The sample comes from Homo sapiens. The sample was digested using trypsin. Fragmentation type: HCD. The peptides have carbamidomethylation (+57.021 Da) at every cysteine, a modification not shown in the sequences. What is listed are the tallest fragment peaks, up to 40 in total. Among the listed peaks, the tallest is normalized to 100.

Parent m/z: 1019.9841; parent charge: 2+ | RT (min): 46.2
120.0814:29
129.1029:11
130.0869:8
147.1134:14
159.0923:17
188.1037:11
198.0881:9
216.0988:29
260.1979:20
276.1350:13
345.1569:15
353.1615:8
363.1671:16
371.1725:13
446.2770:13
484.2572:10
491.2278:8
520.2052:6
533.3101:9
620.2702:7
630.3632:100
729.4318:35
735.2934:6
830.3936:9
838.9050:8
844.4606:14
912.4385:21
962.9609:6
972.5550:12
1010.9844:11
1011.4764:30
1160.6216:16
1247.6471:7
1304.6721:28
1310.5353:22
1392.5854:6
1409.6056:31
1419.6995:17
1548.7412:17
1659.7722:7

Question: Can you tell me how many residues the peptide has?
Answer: Peptide length = 18 residues.

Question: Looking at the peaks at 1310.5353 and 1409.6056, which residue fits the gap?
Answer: That is a gap of 99.0703, so it matches valine (V) (residue mass 99.0684).

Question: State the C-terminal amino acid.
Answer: That is lysine (K).

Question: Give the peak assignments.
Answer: imm F = 120.08 | y1-H2O = 129.10 | y1-NH3 = 130.09 | y1 = 147.11 | imm W = 159.09 | a2 = 188.10 | b2-H2O = 198.09 | b2 = 216.10 | y2 = 260.20 | int FQ = 276.14 | b3-H2O = 345.16 | int PSW-H2O = 353.16 | b3 = 363.17 | int PSW = 371.17 | y3 = 446.28 | int PSWL = 484.26 | b4 = 491.23 | int FQED = 520.21 | y4 = 533.31 | b5 = 620.27 | y5 = 630.36 | y6 = 729.43 | b6 = 735.29 | y15-NH3++ = 830.39 | y15++ = 838.91 | y7 = 844.46 | y16++ = 912.44 | y17++ = 962.96 | y8 = 972.56 | prec-H2O++ = 1010.98 | prec-NH3++ = 1011.48 | y10 = 1160.62 | y11 = 1247.65 | y12 = 1304.67 | b12 = 1310.54 | b13-NH3 = 1392.59 | b13 = 1409.61 | y13 = 1419.70 | y14 = 1548.74 | y15-NH3 = 1659.77

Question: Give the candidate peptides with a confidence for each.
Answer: NTFQEDGSGMKDVPSWLK
Estimated confidence: 99%

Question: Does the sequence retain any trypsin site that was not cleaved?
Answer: Missed cleavage count: 1; located after K11.

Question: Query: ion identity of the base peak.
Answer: m/z 630.3632 = y5; the last 5 residues (PSWLK), charge 1+.

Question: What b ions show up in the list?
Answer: b2, b3, b4, b5, b6, b12 and b13.

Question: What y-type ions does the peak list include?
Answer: y1, y2, y3, y4, y5, y6, y7, y8, y10, y11, y12, y13, y14, y15, y16 and y17.